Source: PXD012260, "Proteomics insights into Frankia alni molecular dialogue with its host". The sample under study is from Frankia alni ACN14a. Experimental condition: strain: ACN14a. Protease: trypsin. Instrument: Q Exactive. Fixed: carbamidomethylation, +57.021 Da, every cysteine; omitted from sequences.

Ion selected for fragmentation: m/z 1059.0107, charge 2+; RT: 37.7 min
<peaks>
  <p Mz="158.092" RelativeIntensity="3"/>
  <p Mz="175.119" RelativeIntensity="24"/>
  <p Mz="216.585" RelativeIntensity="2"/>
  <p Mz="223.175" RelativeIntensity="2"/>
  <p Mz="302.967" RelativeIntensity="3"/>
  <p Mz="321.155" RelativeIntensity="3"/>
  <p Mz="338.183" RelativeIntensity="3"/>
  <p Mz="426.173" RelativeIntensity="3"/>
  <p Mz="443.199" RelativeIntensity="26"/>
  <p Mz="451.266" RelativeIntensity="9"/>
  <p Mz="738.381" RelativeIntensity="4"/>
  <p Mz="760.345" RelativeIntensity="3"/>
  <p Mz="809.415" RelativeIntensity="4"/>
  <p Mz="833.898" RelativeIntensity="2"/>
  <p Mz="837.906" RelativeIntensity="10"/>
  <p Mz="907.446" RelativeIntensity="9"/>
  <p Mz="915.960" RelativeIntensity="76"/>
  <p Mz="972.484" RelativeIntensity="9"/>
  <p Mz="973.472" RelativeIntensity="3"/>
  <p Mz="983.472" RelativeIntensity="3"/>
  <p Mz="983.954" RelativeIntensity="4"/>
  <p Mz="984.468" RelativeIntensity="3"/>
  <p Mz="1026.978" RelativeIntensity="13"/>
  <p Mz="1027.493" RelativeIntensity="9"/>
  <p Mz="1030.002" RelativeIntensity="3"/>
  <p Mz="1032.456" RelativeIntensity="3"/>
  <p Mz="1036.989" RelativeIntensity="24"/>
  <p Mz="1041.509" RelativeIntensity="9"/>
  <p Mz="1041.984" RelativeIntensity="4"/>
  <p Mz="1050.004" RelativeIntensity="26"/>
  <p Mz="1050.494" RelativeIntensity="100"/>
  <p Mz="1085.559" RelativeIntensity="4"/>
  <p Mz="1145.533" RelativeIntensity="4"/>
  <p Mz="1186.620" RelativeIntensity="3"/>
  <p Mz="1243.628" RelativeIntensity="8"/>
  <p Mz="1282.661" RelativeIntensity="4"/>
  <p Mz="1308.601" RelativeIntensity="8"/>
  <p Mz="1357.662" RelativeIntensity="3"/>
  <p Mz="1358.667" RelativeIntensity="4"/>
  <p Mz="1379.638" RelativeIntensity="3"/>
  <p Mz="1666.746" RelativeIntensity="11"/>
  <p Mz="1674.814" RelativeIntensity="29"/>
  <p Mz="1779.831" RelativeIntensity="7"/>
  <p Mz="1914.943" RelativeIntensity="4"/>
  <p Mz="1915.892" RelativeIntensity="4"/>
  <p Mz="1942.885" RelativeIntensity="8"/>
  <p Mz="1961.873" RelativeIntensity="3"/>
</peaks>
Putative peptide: NGDRPGYNGTLYAGTEIYR, 0.99
PTMs: none; Molecular formula: C92H137N27O31; Error: +4.5 ppm; Cleavages seen: 13 of 18; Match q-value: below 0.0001; Source protein: Leu/Ile/Val/Thr-binding protein putative signal peptide (FRAAL1482, Q0RQN5); Residues the ladder does not order: N1-G2, P5-Y7, G14-E16
Assignments:
y1: 175.119
y2: 338.183
y3: 451.266
y6: 738.381
y7: 809.415
y8: 972.484
y9: 1085.559
y10: 1186.620
y11: 1243.628
y12: 1357.662
y15: 1674.814
y15++: 837.906
y16++: 915.960
y17++: 973.472
b4: 443.199
b7: 760.345
b10: 1032.456
b11: 1145.533
b12: 1308.601
b13: 1379.638
b16: 1666.746
b17: 1779.831
b18: 1942.885
y1-NH3: 158.092
y2-NH3: 321.155
y16-NH3++: 907.446
b4-NH3: 426.173
prec-H2O++: 1050.004
prec-NH3++: 1050.494
y12 13C: 1358.667